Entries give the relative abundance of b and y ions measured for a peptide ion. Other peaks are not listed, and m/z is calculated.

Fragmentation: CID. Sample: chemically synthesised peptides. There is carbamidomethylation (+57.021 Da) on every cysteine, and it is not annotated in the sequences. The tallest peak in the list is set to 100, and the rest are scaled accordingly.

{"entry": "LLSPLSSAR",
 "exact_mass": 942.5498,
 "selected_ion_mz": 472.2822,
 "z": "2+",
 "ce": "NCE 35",
 "m_z": [175.1190, 227.1754, 246.1561, 314.2074, 315.6821, 333.1881, 359.1981, 415.7402, 420.2201, 533.3042, 630.3569, 717.3890, 830.4730],
 "i": [3, 33, 25, 31, 12, 2, 44, 1, 4, 2, 52, 100, 2],
 "annotation": ["y1", "b2", "y2", "b3", "y6^2", "y3", "y7^2", "y8^2", "y4", "y5", "y6", "y7", "y8"]}

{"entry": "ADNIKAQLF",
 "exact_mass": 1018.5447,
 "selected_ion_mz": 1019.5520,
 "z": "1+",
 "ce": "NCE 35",
 "m_z": [301.1143, 414.1983, 542.2933, 606.3610, 613.3304, 719.4450, 741.3890, 833.4880, 854.4730, 948.5149],
 "i": [2, 9, 4, 12, 25, 4, 32, 17, 100, 2],
 "annotation": ["b3", "b4", "b5", "y5", "b6", "y6", "b7", "y7", "b8", "y8"]}

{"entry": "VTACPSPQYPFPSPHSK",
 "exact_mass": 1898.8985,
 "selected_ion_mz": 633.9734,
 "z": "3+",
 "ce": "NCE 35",
 "m_z": [201.1234, 326.6743, 432.1911, 448.7349, 468.2565, 529.2439, 530.2665, 555.2885, 594.2958, 616.2759, 642.8222, 652.3413, 686.3383, 734.8646, 799.4097, 814.8799, 833.8878, 841.3873, 850.3985, 877.4037, 896.4625, 900.9223, 1004.4506, 1059.5258, 1248.5718],
 "i": [8, 10, 24, 67, 6, 2, 24, 20, 2, 35, 4, 63, 6, 100, 8, 27, 4, 47, 96, 8, 65, 14, 41, 6, 2],
 "annotation": ["b2", "y6^2", "b4", "y8^2", "y4", "b5", "y9^2", "y5", "y10^2", "b6", "y11^2", "y6", "y12^2", "y13^2", "y7", "y14^2", "b15^2", "b8", "y15^2", "b16^2", "y8", "y16^2", "b9", "y9", "b11"]}

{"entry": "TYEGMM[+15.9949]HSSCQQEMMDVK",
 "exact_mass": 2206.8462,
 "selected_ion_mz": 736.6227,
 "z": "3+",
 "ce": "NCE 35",
 "m_z": [246.1812, 265.1183, 361.2082, 394.1609, 433.6622, 492.2487, 623.2891, 664.7388, 729.2582, 752.3317, 793.2894, 813.8226, 858.8097, 879.3428, 880.3903, 907.8536, 924.3299, 972.3749, 981.8434, 1008.4489, 1031.3776, 1053.9065],
 "i": [2, 5, 1, 2, 4, 2, 3, 1, 2, 4, 2, 5, 3, 5, 2, 35, 2, 100, 13, 2, 4, 2],
 "annotation": ["y2", "b2", "y3", "b3", "b7^2", "y4", "y5", "b11^2", "b6", "y6", "b13^2", "y13^2", "b14^2", "y14^2", "y7", "y15^2", "b15^2", "y16^2", "b16^2", "y8", "b17^2", "y17^2"]}

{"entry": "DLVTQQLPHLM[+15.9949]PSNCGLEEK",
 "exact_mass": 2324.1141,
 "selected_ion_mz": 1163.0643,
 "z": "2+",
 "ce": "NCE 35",
 "m_z": [575.3035, 685.3515, 735.3342, 764.3502, 798.4356, 820.8922, 849.3771, 936.4091, 999.4746, 1025.4902, 1032.5472, 1033.4619, 1049.0088, 1090.0116, 1105.5508, 1145.6313, 1180.4973, 1292.6667, 1293.5813, 1430.6403, 1527.6930, 1590.7944, 1640.7771, 1750.8251],
 "i": [6, 10, 6, 6, 26, 3, 6, 3, 26, 3, 26, 100, 10, 10, 42, 55, 16, 55, 52, 10, 100, 3, 13, 3],
 "annotation": ["y5", "b6", "y6", "y13^2", "b7", "y14^2", "y7", "y8", "y17^2", "b18^2", "b9", "y9", "y18^2", "b19^2", "y19^2", "b10", "y10", "b11", "y11", "y12", "y13", "b14", "y14", "b15"]}

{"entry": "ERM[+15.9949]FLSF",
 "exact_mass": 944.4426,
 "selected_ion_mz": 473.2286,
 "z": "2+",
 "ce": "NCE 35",
 "m_z": [166.0863, 253.1183, 286.1510, 347.1731, 366.2024, 390.6891, 408.7073, 433.1864, 513.2708, 580.2548, 660.3062, 693.3389, 780.3709],
 "i": [57, 100, 2, 3, 7, 22, 2, 5, 2, 9, 4, 93, 57],
 "annotation": ["y1", "y2", "b2", "b5^2", "y3", "b6^2", "y6^2", "b3", "y4", "b4", "y5", "b5", "b6"]}

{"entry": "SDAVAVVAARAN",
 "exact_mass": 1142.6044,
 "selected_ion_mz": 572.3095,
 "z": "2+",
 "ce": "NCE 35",
 "m_z": [203.0663, 204.0979, 274.1034, 360.1990, 373.1718, 431.2361, 435.7614, 444.2089, 471.2800, 502.2732, 506.2827, 528.7935, 543.2773, 601.3416, 642.3457, 700.4100, 713.3828, 771.4471, 784.4199, 870.5156, 940.5211, 941.5527, 1011.5582],
 "i": [2, 21, 10, 68, 21, 87, 2, 27, 28, 78, 38, 7, 70, 87, 50, 40, 77, 41, 62, 4, 100, 51, 76],
 "annotation": ["b2", "y2", "b3", "y3", "b4", "y4", "y9^2", "b5", "y10^2", "y5", "b11^2", "y11^2", "b6", "y6", "b7", "y7", "b8", "y8", "b9", "y9", "b10", "y10", "b11"]}

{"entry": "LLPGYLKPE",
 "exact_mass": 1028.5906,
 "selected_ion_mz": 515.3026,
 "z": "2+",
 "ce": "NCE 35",
 "m_z": [227.1754, 245.1132, 402.2185, 441.7760, 458.7606, 486.2922, 657.3970, 785.4920, 803.4298, 916.5139],
 "i": [3, 2, 100, 2, 4, 2, 1, 3, 14, 7],
 "annotation": ["b2", "y2", "y7^2", "b8^2", "y8^2", "y4", "b6", "b7", "y7", "y8"]}

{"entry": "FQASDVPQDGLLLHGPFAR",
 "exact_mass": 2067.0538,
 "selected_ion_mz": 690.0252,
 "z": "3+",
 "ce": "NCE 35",
 "m_z": [276.1343, 347.1714, 547.2987, 549.2303, 648.2988, 684.3576, 710.8884, 760.4226, 761.3884, 817.9361, 861.4521, 896.9706, 911.9598, 1080.6312],
 "i": [11, 4, 2, 1, 4, 2, 30, 10, 5, 9, 25, 100, 1, 1],
 "annotation": ["b2", "b3", "y5", "b5", "b6", "y6", "y13^2", "y14^2", "b14^2", "y15^2", "y16^2", "y17^2", "b17^2", "y10"]}

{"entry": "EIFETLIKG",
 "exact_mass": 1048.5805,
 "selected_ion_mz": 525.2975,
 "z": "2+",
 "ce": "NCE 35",
 "m_z": [204.1343, 243.1339, 317.2183, 390.2024, 404.2342, 430.3024, 460.7762, 487.7815, 519.2449, 531.3501, 620.2926, 660.3926, 733.3767, 807.4611, 846.4608],
 "i": [100, 21, 41, 3, 67, 47, 3, 57, 5, 53, 3, 50, 16, 83, 64],
 "annotation": ["y2", "b2", "y3", "b3", "y7^2", "y4", "y8^2", "b8^2", "b4", "y5", "b5", "y6", "b6", "y7", "b7"]}

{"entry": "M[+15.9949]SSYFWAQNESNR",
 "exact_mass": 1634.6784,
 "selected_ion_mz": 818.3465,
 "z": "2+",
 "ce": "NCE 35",
 "m_z": [235.0747, 289.1619, 322.1067, 376.1939, 409.6912, 485.1701, 505.2365, 576.2651, 619.2794, 632.2385, 657.7968, 701.3127, 744.8287, 747.3380, 889.3549, 1004.4544, 1017.4135, 1131.4564, 1151.5228, 1260.4990, 1314.5862, 1347.5310, 1401.6182, 1461.5740, 1488.6503],
 "i": [4, 8, 2, 17, 2, 10, 17, 4, 49, 18, 4, 11, 8, 49, 22, 100, 16, 8, 57, 16, 13, 5, 12, 5, 4],
 "annotation": ["b2", "y2", "b3", "y3", "y7^2", "b4", "y4", "y9^2", "y5", "b5", "y10^2", "y11^2", "y12^2", "y6", "b7", "y8", "b8", "b9", "y9", "b10", "y10", "b11", "y11", "b12", "y12"]}

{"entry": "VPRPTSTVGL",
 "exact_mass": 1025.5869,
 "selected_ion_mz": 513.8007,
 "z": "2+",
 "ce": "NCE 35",
 "m_z": [189.1234, 288.1918, 353.2296, 370.2085, 389.2395, 419.7427, 448.2534, 464.2665, 476.2715, 551.3300, 638.3621, 674.3719, 739.4097, 830.4730, 838.4781, 895.4996, 927.5258],
 "i": [37, 10, 9, 12, 5, 41, 65, 19, 2, 4, 7, 9, 43, 3, 100, 20, 2],
 "annotation": ["y2", "y3", "b3", "b7^2", "y4", "b8^2", "b9^2", "y9^2", "y5", "b5", "b6", "y7", "b7", "y8", "b8", "b9", "y9"]}

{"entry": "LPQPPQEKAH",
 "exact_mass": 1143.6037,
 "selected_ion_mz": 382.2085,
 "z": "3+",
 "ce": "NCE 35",
 "m_z": [156.0768, 211.1441, 227.1139, 306.6586, 339.2027, 355.2088, 403.7114, 459.7558, 467.7407, 484.2514, 495.2744, 516.2671, 806.4155],
 "i": [9, 12, 3, 41, 19, 16, 100, 22, 12, 9, 6, 87, 12],
 "annotation": ["y1", "b2", "y2", "y5^2", "b3", "y3", "y7^2", "b8^2", "y8^2", "y4", "b9^2", "y9^2", "y7"]}